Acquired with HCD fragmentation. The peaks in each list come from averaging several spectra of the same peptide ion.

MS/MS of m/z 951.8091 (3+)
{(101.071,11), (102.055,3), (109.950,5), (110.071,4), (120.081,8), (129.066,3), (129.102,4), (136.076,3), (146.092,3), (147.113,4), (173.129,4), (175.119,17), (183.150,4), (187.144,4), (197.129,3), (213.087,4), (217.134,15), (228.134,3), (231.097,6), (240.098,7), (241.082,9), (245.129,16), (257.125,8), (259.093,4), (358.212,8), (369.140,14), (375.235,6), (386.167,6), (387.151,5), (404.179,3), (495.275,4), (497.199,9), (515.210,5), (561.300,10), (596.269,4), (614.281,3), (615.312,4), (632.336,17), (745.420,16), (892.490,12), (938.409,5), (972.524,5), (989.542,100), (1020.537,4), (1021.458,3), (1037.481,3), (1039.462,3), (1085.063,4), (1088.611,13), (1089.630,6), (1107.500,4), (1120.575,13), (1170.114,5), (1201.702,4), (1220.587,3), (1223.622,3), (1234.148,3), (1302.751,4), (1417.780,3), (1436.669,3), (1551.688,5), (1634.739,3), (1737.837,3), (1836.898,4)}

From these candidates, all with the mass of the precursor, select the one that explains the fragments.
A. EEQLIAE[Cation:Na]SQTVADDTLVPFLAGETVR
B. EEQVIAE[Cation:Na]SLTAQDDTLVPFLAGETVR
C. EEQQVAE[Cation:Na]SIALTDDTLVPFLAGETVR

Choose C, EEQQVAE[Cation:Na]SIALTDDTLVPFLAGETVR.

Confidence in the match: very high, 99%
Interpreted peaks:
ion	m/z
immonium Q	101.071
a1+	102.055
immonium F	120.081
internal AG	129.066
y1+	175.119
internal VP	197.129
internal PF-CO	217.134
internal QV	228.134
a2+	231.097
b2-H2O+	241.082
internal PF	245.129
internal QQ	257.125
b2+	259.093
y3-NH3+	358.212
b3-H2O+	369.140
y3+	375.235
internal EQQ	386.167
b3+	387.151
y9++	495.275
b4-H2O+	497.199
b4+	515.210
y5+	561.300
b5-H2O+	596.269
b5+	614.281
y6-NH3+	615.312
y6+	632.336
y7+	745.420
y8+	892.490
y9-NH3+	972.524
y9+	989.542
y20++	1085.063
y10+	1088.611
y10+ iso1	1089.630
b10+	1107.500
y21++	1120.575
y22++	1170.114
y11+	1201.702
b11+	1220.587
y23++	1234.148
y12+	1302.751
y13+	1417.780
b14+	1551.688